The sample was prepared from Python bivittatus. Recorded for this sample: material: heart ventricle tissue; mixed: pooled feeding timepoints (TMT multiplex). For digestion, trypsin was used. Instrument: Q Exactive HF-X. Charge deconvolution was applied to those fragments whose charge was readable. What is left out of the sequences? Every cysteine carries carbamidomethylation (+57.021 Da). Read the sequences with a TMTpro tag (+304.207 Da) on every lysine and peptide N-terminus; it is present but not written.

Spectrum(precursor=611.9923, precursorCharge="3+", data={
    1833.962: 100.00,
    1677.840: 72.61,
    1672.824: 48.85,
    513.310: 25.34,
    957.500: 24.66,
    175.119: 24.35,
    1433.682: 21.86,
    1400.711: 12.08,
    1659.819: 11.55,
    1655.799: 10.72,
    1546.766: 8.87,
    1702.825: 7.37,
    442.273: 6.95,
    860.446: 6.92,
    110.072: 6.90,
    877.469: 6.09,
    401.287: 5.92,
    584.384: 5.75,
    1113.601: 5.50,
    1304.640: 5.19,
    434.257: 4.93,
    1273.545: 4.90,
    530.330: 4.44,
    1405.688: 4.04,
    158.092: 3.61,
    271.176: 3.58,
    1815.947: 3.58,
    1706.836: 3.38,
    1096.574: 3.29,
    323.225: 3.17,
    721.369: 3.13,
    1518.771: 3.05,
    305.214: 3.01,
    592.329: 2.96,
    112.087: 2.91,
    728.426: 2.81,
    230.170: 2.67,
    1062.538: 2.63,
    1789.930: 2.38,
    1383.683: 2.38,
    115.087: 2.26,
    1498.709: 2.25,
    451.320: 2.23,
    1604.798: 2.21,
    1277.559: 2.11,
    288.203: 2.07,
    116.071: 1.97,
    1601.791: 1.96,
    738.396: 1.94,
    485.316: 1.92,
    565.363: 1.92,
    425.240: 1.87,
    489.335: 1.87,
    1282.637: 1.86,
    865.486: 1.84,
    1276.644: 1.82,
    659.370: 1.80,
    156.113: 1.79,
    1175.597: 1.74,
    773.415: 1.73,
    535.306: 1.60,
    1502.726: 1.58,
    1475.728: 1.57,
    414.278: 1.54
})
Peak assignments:
175.119,y1 +R
288.203,y2 +L
401.287,y3 +I
530.330,y4 +E
659.370,y5 +E
773.415,y6 +N
860.446,y7 +S
957.500,y8 +P
1113.601,y9 +R
1400.711,y12 +TGE
434.257,b1 +E
535.306,b2 +T
592.329,b3 +G
721.369,b4 +E
877.469,b5 +R
1175.597,b8 +PSN
1304.640,b9 +E
1433.682,b10 +E
1546.766,b11 +I
158.092,y1-17
271.176,y2-17
1096.574,y9-17
1282.637,y11-17
1383.683,y12-17
1276.644,a9
1405.688,a10
1518.771,a11
1833.962,p
112.087,imm(R-17)
305.214,whole tag
Putative peptide: ETGERPSNEEILR
Confidence: 99%
Modified residues: only the fixed ones
Molecular formula: C70[13C]7H129N21[15N]2O28
Theoretical neutral mass: 1832.9553 Da
Share of listed intensity explained: 52%
Bond coverage: 12 of 12
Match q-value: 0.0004
Taxon: Python bivittatus